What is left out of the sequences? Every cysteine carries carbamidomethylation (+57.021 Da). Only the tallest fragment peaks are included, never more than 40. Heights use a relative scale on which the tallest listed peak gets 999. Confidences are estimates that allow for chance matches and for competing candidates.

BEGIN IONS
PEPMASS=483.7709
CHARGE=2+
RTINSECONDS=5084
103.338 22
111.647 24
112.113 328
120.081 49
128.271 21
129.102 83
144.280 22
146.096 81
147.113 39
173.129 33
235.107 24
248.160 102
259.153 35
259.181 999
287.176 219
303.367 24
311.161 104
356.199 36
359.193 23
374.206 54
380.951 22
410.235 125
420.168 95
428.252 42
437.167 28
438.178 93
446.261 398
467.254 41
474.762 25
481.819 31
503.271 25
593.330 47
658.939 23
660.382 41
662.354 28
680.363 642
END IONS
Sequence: KASSFLGEK
Probability correct: 0.75
Other contenders: other [0.25]
Observed mass: 965.527 Da
Assigned peaks: 120.081 imm F; 129.102 y1-H2O; 147.113 y1; 235.107 SF internal; 259.181 a3; 287.176 b3; 356.199 b4-H2O; 374.206 b4; 428.252 y4-H2O; 446.261 y4; 474.762 p-H2O++; 503.271 b5-H2O; 593.330 y5; 662.354 y6-H2O; 680.363 y6

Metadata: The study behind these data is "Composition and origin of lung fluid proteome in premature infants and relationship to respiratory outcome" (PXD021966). Organism of origin: Homo sapiens. Conditions of this sample: material: tracheal aspirate; clinical group: intubated premature infant with lung injury. Enzyme used for proteolysis: trypsin. Measured on Q Exactive (HCD).